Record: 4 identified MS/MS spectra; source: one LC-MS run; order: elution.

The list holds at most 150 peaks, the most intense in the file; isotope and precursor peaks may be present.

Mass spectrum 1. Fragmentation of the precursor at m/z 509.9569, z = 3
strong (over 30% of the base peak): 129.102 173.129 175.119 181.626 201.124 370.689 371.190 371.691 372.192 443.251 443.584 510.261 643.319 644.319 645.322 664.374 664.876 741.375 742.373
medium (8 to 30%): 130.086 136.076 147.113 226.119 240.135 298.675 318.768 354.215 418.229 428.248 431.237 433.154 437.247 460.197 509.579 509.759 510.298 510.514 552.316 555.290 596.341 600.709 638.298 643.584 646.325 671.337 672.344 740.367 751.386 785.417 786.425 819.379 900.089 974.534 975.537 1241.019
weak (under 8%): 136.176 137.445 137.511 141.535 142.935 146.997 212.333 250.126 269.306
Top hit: TVPQKPPPSPPPTGK (90%)
Theoretical neutral mass: 1526.8457 Da
Share of listed intensity explained: 30%
Cleavages seen: 4 of 14
Protein: Endoplasmic reticulum lectin (Os9, A0A9J7K2W8)
Position in protein: 579-593
Observed mass: 1526.849 Da
Fragment matches: {"129.102": "y1-18", "130.086": "y1-17", "147.113": "y1", "173.129": "a2", "201.124": "b2", "298.675": "y6^2", "354.215": "int PQK", "443.251": "y13^3", "443.584": "y13^3 iso1", "596.341": "y6", "664.374": "y13^2", "664.876": "y13^2 iso1", "974.534": "y10", "975.537": "y10 iso1"}

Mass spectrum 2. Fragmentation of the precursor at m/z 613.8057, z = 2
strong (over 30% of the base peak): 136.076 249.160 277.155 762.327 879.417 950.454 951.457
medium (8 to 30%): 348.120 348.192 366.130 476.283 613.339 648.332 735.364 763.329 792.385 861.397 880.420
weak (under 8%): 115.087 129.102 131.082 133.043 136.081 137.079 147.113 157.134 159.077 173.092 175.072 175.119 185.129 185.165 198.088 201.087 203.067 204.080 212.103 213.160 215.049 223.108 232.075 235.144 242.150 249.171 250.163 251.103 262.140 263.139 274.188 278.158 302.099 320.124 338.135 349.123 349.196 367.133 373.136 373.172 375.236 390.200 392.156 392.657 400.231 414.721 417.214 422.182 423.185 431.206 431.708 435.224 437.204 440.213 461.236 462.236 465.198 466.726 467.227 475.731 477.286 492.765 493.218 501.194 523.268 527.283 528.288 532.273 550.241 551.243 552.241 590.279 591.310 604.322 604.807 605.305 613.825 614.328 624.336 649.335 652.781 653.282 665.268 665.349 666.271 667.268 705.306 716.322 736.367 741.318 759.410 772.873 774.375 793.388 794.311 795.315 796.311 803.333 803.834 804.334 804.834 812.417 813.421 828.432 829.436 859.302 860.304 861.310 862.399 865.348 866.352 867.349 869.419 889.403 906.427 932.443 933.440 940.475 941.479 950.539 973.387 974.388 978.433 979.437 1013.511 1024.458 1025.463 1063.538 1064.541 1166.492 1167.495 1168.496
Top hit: YLASGSGDTTVR (99%)
Theoretical neutral mass: 1225.5939 Da
Share of listed intensity explained: 63%
Cleavages seen: 11 of 11
Protein: Notchless protein homolog 1 (Nle1, A0A9J7GD12)
Position in protein: 130-141
Observed mass: 1225.597 Da
Fragment matches: {"131.082": "int AS-28", "136.076": "Imm-Y", "137.079": "Imm-Y iso1", "157.134": "int LA-28", "159.077": "int AS", "175.119": "y1", "185.129": "int LA", "249.160": "a2", "250.163": "a2 iso1", "274.188": "y2", "277.155": "b2", "278.158": "b2 iso1", "348.192": "b3", "349.196": "b3 iso1", "375.236": "y3", "417.214": "b4-18", "431.206": "y9-18^2", "431.708": "y9-18^2 iso1", "435.224": "b4", "440.213": "y9^2", "466.726": "y10-18^2", "467.227": "y10-18^2 iso1", "475.731": "y10^2", "476.283": "y4", "477.286": "y4 iso1", "523.268": "y11-18^2", "532.273": "y11^2", "591.310": "y5", "648.332": "y6", "649.335": "y6 iso1", "735.364": "y7", "736.367": "y7 iso1", "774.375": "y8-18", "792.385": "y8", "793.388": "y8 iso1", "879.417": "y9", "880.420": "y9 iso1", "932.443": "y10-18", "933.440": "y10-18 iso1", "950.454": "y10", "951.457": "y10 iso1", "1063.538": "y11", "1064.541": "y11 iso1"}

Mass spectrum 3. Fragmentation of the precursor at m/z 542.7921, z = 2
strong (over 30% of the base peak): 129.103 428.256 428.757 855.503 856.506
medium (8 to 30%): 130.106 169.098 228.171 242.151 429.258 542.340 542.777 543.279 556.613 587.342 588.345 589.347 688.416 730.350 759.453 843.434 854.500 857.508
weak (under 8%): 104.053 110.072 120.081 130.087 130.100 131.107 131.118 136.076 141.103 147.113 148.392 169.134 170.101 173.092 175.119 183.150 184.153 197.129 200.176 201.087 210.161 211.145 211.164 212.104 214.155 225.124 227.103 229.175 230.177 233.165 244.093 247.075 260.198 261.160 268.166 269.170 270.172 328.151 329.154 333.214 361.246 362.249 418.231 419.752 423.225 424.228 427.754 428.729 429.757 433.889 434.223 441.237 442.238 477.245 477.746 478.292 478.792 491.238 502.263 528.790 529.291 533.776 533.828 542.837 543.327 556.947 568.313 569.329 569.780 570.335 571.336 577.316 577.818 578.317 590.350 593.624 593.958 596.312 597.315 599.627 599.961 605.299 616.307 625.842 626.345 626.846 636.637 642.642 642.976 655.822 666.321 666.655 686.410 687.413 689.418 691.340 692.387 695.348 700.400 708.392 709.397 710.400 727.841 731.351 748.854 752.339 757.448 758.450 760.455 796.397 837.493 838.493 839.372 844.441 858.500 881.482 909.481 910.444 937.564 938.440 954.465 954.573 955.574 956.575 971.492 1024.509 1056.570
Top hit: IQINNPTER (90%)
Theoretical neutral mass: 1083.5673 Da
Share of listed intensity explained: 7%
Cleavages seen: 6 of 8
Observed mass: 1083.570 Da
Fragment matches: {"175.119": "y1", "214.155": "a2", "225.124": "b2-17", "242.151": "b2", "477.245": "y8-18^2", "477.746": "y8-18^2 iso1", "502.263": "y4", "616.307": "y5", "730.350": "y6", "731.351": "y6 iso1", "843.434": "y7", "844.441": "y7 iso1", "954.465": "y8-17", "971.492": "y8"}
Another precursor seems to contribute: KVPAVPETLK [z=2] - y1 147.113, b2 228.171, y2 260.198, y3 361.246, y5 587.342, y6 686.410, y7 757.448, y8 854.500

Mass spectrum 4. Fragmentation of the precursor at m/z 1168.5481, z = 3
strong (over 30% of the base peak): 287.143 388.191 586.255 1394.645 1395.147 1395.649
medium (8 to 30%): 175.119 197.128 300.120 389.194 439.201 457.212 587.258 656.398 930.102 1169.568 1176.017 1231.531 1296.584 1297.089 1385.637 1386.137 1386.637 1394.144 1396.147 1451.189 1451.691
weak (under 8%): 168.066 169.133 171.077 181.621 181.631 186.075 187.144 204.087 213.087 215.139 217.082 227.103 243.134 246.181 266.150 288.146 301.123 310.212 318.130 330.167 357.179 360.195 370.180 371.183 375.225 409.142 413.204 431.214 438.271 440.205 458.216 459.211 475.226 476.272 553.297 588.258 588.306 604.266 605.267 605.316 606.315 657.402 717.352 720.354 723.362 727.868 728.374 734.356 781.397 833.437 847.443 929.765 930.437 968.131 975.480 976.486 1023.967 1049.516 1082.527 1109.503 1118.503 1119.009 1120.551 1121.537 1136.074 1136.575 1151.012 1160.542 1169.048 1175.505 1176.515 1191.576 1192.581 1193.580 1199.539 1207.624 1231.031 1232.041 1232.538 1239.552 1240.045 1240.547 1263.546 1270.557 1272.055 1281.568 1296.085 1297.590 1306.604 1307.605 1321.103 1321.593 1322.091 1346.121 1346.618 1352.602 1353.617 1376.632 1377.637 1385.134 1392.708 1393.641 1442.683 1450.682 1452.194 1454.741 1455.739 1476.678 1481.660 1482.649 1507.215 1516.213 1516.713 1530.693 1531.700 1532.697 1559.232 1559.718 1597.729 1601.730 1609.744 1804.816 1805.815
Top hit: [Acetyl]-MITSELPVLQDSTNETTAHSDAGSELEETEVK (99%)
Theoretical neutral mass: 3502.6145 Da
Share of listed intensity explained: 44%
Cleavages seen: 20 of 31
Protein: Cohesin subunit SA (Stag1, A0A061I2V2)
Position in protein: 1-32
Observed mass: 3502.622 Da
Fragment matches: {"246.181": "y2", "287.143": "b2", "288.146": "b2 iso1", "300.120": "int TSE-18", "301.123": "int TSE-18 iso1", "310.212": "int LPV", "318.130": "int TSE", "330.167": "int SEL", "357.179": "int LQD", "360.195": "a3", "370.180": "b3-18", "371.183": "b3-18 iso1", "375.225": "y3", "388.191": "b3", "389.194": "b3 iso1", "431.214": "int ITSE", "438.271": "int PVLQ", "457.212": "b4-18", "458.216": "b4-18 iso1", "459.211": "int SELE", "475.226": "b4", "476.272": "y4", "553.297": "int PVLQD", "586.255": "b5-18", "587.258": "b5-18 iso1", "588.258": "b5-18 iso2", "604.266": "b5", "605.267": "b5 iso1", "605.316": "y5", "606.315": "y5 iso1", "717.352": "b6", "734.356": "y6", "847.443": "y7", "1023.967": "y19^2", "1175.505": "y22^2", "1191.576": "y11", "1192.581": "y11 iso1", "1193.580": "y11 iso2", "1231.031": "y23-17^2", "1231.531": "y23-17^2 iso1", "1232.041": "y23-17^2 iso2", "1232.538": "y23-17^2 iso3", "1239.552": "y23^2", "1240.045": "y23^2 iso1", "1240.547": "y23^2 iso2", "1296.085": "y24^2", "1306.604": "y12", "1307.605": "y12 iso1", "1385.134": "y26-18^2", "1385.637": "b26^2", "1386.137": "b26^2 iso1", "1386.637": "b26^2 iso2", "1393.641": "y13", "1394.144": "y26^2", "1450.682": "y27^2", "1451.189": "y27^2 iso1", "1451.691": "y27^2 iso2", "1452.194": "y27^2 iso3", "1530.693": "y14", "1531.700": "y14 iso1", "1532.697": "y14 iso2", "1601.730": "y15"}

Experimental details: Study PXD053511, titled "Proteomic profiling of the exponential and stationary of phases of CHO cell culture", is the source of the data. Derived from Cricetulus griseus. A non-antibody-producing CHO-K1GS cell line was grown in shake flasks to compare the proteome of exponential and stationary growth phases. Cells were harvested at 96 h (exponential, n = 4 flasks) and at 168 h (stationary, n = 4 flasks) after seeding. Conditions of this sample: strain: CHO-K1GS (non-antibody producing); material: cell pellet; medium: CD FortiCHO with 4 mM L-glutamine; treatment: cycloheximide before harvest; dose: 100 µg/ml for 5 min; time: 96 h (exponential phase). The proteins were cleaved with trypsin. Note that the data were acquired on Orbitrap Eclipse with HCD fragmentation.